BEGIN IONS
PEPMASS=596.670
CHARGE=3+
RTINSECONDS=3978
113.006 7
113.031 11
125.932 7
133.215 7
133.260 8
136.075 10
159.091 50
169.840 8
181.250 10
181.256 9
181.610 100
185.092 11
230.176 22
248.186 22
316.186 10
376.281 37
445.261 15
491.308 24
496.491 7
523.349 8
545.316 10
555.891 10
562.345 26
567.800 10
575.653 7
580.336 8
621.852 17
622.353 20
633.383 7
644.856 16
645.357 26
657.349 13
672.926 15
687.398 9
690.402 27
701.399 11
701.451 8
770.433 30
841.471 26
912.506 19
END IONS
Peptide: [+229.1629]-YTYLAAWGAADK[+229.1629]
Probability: 99%
Molecular formula: C79[13C]8H128N16[15N]2O22
Monoisotopic mass: 1786.9660 Da
Explained intensity: 40%
Bond coverage: 9 of 11
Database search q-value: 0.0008
Taxon: Escherichia coli
Observed mass: 1786.988 Da
Residues the ladder does not order: Y1-Y3
Marked peaks: 159.09 (immonium W) | 376.28 (y1) | 770.43 (b4) | 690.40 (y5) | 841.47 (b5) | 562.35 (y3) | 491.31 (y2) | 912.51 (b6) | 657.35 (b3) | 136.08 (immonium Y) | 545.32 (y3-NH3) | 633.38 (y4)

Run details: Source organism: Escherichia coli. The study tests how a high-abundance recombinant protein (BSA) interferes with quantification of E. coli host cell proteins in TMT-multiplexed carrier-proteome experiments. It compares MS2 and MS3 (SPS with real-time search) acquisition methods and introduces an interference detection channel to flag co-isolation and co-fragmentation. Recorded for this sample: strain: DH5-alpha; material: cell lysate digest; medium: LB broth. The protease here was trypsin. Precursors were fragmented using HCD; instrument: Orbitrap Fusion.